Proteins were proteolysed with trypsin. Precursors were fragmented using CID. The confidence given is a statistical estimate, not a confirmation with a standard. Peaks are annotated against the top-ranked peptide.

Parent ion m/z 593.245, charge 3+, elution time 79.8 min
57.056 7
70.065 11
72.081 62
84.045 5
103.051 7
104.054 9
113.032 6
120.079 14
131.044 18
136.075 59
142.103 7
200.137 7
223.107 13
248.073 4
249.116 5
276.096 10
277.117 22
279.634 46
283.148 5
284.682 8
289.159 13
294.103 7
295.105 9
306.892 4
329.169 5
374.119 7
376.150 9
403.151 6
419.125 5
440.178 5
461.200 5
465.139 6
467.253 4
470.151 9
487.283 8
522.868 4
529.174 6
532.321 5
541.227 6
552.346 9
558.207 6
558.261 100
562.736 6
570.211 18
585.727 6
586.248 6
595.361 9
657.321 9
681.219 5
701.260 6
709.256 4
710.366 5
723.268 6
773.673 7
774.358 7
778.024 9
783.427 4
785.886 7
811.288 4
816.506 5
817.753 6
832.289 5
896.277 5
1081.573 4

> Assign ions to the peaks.
imm(P) (70.065) | imm(V) (72.081) | imm(E-H2O) (84.045) | a1 (103.051) | imm(M) (104.054) | imm(F) (120.079) | b1 (131.044) | imm(Y) (136.075) | b2-H2O (276.096) | FE internal (277.117) | y5^2 (279.634) | y2 (289.159) | b2 (294.103) | y6^2 (329.169) | YFE internal (440.178) | y4 (461.200) | MMDS internal (465.139) | y5-NH3 (541.227) | y5 (558.261) | b4 (570.211) | y6 (657.321) | b5 (701.260) | b6 (832.289)

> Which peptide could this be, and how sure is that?
[+43.0058]-SYFEMMDSSVPGDNR 0.90

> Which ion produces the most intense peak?
At m/z 558.261: y5, corresponding to the last 5 residues (PGDNR), charge 1+.

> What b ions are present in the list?
b1, b2, b4, b5 and b6.